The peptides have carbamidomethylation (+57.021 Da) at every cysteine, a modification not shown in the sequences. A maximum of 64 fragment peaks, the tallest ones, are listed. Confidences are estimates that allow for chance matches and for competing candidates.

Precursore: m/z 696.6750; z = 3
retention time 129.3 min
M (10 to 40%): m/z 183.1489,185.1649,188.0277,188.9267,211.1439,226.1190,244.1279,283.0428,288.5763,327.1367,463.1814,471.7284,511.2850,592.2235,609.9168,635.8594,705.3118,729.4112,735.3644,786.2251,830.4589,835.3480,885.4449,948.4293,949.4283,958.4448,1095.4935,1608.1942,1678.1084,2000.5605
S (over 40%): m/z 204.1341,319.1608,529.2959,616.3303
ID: DKPSYDEIFYTLSPIN[+0.9840]GK (almost certain)
Modified residues: deamidation on N16
Elemental formula: C96H142N20O32
Share of listed intensity explained: 69%
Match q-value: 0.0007
From protein: EH domain-containing protein 1 (EHD1, A0A671WGY5)
Position in protein: 439-456
Species: Sparus aurata
Measured neutral mass: 2087.003 Da
Interpreted peaks:
ion	m/z
int PI-CO	183.1489
y2	204.1341
int PI	211.1439
b2-H2O	226.1190
b2	244.1279
y3	319.1608
int PSYD	463.1814
y5	529.2959
int PSYDE	592.2235
y6	616.3303
int PSYDEI	705.3118
y7	729.4112
y8	830.4589
b7	835.3480
b15(2+)	885.4449
b8	948.4293
b8 iso1	949.4283
b9	1095.4935

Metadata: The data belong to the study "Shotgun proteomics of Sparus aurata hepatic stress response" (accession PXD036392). Organism of origin: Sparus aurata. Sample details: material: liver; trial: net handling; time: 45 days. Proteins were subjected to digestion with trypsin. Data were collected on Q Exactive.